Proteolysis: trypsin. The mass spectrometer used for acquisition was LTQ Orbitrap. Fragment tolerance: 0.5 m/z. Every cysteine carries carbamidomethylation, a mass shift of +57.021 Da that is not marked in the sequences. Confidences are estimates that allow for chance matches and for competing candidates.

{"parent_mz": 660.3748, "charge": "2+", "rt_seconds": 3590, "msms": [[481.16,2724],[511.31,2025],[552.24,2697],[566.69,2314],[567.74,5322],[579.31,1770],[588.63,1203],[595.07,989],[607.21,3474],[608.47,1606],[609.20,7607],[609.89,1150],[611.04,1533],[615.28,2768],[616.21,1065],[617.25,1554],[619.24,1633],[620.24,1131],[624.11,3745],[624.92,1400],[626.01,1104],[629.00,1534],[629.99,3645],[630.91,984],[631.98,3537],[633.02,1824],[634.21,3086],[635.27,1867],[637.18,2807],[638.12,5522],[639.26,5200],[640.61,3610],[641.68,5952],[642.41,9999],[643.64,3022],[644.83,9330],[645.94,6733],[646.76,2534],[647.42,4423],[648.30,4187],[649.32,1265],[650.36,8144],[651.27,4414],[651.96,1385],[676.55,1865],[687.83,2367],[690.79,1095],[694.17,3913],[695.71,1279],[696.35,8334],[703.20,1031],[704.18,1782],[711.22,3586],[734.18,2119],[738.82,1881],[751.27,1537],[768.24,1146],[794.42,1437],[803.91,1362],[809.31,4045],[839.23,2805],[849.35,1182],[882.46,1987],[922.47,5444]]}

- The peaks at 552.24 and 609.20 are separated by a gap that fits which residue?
  The step is 56.96; glycine (G) has residue mass 57.02 and matches it.

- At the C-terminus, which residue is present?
  Arginine, R.

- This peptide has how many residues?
  13 residues long.

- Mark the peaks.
  481.16	y4
552.24	y5 +A
609.20	y6 +G
696.35	y7 +S
809.31	y8 +L
922.47	y9 +L
567.74	y11++ +LV
511.31	b5
711.22	b7 +LS
768.24	b8 +G

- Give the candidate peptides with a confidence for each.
  ANLVLLSGANEGR[+6.0201]
Assignment confidence: very strong

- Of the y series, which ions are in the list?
  y4, y5, y6, y7, y8, y9 and y11.

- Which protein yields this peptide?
  Nardilysin (Nrdc, Q8BHG1), residues 618 to 630.